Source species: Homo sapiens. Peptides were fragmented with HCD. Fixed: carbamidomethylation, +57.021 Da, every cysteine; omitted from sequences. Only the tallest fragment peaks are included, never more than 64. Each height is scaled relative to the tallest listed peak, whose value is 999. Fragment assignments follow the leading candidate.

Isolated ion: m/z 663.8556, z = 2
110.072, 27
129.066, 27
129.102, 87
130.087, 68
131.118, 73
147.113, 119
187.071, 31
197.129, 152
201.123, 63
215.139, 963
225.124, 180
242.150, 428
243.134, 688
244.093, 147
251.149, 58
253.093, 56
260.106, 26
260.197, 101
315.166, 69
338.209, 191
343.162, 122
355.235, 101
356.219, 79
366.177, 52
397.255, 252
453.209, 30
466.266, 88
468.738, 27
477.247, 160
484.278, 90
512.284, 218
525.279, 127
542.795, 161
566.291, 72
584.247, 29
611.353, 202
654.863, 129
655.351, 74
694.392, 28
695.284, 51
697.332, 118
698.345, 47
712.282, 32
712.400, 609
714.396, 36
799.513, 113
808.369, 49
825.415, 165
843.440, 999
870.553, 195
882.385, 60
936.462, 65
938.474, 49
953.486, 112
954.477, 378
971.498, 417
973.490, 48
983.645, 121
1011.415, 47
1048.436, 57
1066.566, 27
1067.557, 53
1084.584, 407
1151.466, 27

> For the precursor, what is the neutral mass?
A neutral mass of 1325.697 Da follows from (m/z − 1.00728) × 2.

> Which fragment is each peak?
y1 +K 147.113, y2 +L 260.197, y3 +H 397.255, y4 +D 512.284, y5 +V 611.353, y6 +T 712.400, y7 +M 843.440, y8 +Q 971.498, y9 +L 1084.584, y9++ 542.795, b2 +EI 243.134, b3 +L 356.219, b4 +Q 484.278, y1-H2O 129.102, y1-NH3 130.087, y6-H2O 694.392, y8-H2O 953.486, y8-NH3 954.477, y8-H2O++ 477.247, y9-H2O 1066.566, y9-NH3 1067.557, b2-H2O 225.124, b3-H2O 338.209, b4-H2O 466.266, a2 215.139, prec-NH3++ 655.351, internal TV 201.123, internal LQ 242.150, internal HL 251.149, internal DH 253.093, internal QM 260.106, internal ILQ 355.235, internal DHL 366.177, internal TVDH 453.209, immonium H 110.072

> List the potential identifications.
EILQMTVDHLK
How sure: secure, 99%